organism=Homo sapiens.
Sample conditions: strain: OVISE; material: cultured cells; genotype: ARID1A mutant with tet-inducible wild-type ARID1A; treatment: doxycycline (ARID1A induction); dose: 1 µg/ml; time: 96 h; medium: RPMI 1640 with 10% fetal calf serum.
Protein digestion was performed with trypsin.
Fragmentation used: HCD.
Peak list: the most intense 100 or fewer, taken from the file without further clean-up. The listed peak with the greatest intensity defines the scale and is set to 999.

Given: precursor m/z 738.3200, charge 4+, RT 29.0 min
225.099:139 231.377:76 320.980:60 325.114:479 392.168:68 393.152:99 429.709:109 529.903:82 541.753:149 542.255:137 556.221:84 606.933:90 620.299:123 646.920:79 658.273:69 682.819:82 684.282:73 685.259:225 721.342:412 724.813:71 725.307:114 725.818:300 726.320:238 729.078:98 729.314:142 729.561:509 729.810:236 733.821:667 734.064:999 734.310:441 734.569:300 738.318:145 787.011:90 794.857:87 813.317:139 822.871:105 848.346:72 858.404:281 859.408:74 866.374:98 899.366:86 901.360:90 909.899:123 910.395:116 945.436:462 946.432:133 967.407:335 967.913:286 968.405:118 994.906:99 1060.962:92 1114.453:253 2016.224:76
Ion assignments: 620.299 [y5]; 721.342 [y6 +T]; 858.404 [y7 +H]; 429.709 [y7^2]; 945.436 [y8 +S]; 541.753 [y9^2 +H]; 725.818 [y13^2]; 529.903 [y14^3 +H]; 822.871 [y15^2 +G]; 866.374 [y16^2 +S]; 909.899 [y17^2 +S]; 606.933 [y17^3]; 967.407 [y18^2 +D]; 392.168 [b4-H2O]; 393.152 [b4-NH3]; 556.221 [b5-NH3]; 684.282 [b6-H2O]; 685.259 [b6-NH3]; 813.317 [b7-NH3]; 899.366 [b8-H2O]; 1114.453 [b10-NH3]; 733.821 [prec-NH3^4]; 225.099 [int(SH)]; 542.255 [y9^2+i]; 726.320 [y13^2+i]; 859.408 [y7+i]; 910.395 [y17^2+i]; 946.432 [y8+i]; 967.913 [y18^2+i]
Call: QGSHYEQSVDSSGHSGSHHSHTTSQER via the M+1 peak (very likely, 90%)
Modified residues: none; Molecular formula: C117H173N43O48; Calculated mass: 2948.2418 Da; Share of listed intensity explained: 54%; Backbone bonds with an ion: 11 of 26; Protein: Filaggrin (FLG, P20930); Protein positions: 1825-1851; Measured neutral mass: 2949.251 Da (M+1 peak)